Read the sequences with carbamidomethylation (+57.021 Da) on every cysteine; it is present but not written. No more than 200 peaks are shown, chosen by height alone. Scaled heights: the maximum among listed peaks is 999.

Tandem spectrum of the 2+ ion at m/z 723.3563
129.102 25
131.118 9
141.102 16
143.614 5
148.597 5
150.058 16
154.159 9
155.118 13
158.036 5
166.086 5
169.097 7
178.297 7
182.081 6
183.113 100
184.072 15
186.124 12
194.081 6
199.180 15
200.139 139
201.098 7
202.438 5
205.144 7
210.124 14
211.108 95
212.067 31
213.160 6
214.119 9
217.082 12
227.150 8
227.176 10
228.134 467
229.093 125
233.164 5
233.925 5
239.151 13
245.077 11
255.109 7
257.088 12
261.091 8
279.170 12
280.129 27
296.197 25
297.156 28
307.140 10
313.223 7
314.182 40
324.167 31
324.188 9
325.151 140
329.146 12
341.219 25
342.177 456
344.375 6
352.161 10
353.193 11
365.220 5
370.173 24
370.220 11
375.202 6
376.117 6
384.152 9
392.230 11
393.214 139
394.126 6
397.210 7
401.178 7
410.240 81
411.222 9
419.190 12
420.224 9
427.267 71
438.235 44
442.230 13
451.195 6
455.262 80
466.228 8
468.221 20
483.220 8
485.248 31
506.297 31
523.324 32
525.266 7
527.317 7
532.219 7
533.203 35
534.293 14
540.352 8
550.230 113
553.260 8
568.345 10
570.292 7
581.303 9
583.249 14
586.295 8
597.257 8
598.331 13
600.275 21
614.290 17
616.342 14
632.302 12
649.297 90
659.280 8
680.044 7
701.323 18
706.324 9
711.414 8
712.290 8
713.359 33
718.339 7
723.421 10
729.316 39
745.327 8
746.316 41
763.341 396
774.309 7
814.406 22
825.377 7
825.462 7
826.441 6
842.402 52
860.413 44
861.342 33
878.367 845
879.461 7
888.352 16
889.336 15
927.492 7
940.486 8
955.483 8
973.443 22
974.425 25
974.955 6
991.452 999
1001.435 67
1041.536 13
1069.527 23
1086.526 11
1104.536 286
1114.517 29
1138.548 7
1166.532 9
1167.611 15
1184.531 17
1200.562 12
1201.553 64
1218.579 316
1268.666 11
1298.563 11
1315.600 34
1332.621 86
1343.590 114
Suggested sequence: LNNLIDNVRDEM
Estimated confidence: confident
Runners-up: -
Modifications: none | Mass error: +0.0 ppm | Cleavages seen: 11 of 11 | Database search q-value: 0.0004 | Organism: Caenorhabditis elegans | Peptide ends: one end was not made by the enzyme | Residues the ladder does not order: none
Peak annotations: 991.452 (y8) | 878.367 (y7) | 228.134 (b2) | 342.177 (b3) | 763.341 (y6) | 1218.579 (y10) | 1104.536 (y9) | 325.151 (b3-NH3) | 200.139 (a2) | 229.093 (int. NN) | 550.230 (y4) | 211.108 (b2-NH3) | 649.297 (y5) | 1332.621 (y11) | 455.262 (b4) | 427.267 (a4) | 1201.553 (y10-NH3) | 438.235 (b4-NH3) | 746.316 (y6-NH3) | 314.182 (a3) | 533.203 (y4-NH3) | 1315.600 (y11-NH3) | 861.342 (y7-NH3) | 485.248 (int. DNVR) | 324.167 (b3-H2O) | 341.219 (int. NLI) | 974.425 (y8-NH3) | 973.443 (y8-H2O) | 150.058 (y1) | 1167.611 (b10) | 199.180 (int. LI-CO) | 210.124 (b2-H2O) | 442.230 (int. IDNV) | 1200.562 (y10-H2O) | 186.124 (int. NV-CO) | 217.082 (int. DE-CO) | 329.146 (int. DNV) | 245.077 (int. DE) | 1086.526 (y9-H2O) | 370.220 (int. NVR) | 227.176 (int. LI) | 568.345 (b5) | 214.119 (int. NV) | 745.327 (y6-H2O) | 261.091 (y2-H2O) | 540.352 (a5) | 879.461 (b8-NH3) | 201.098 (int. NN-CO) | 532.219 (y4-H2O) | 401.178 (int. RDE) | 394.126 (y3) | 376.117 (y3-H2O)

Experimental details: The sample material stems from Caenorhabditis elegans. The sample: strain: syp-4::ha(ie29); gfp::cosa-1(meIs8); genotype: HA-tagged SYP-4, GFP-tagged COSA-1; material: meiotic nuclei from germline; time: young adult (48 hours after L1); medium: peptone-enriched nematode growth medium with E. coli OP50; treatment: bait: anti-HA antibody (SYP-4::HA); extract: anti-HA immunoprecipitation, in-gel digestion. Proteins were subjected to digestion with chymotrypsin.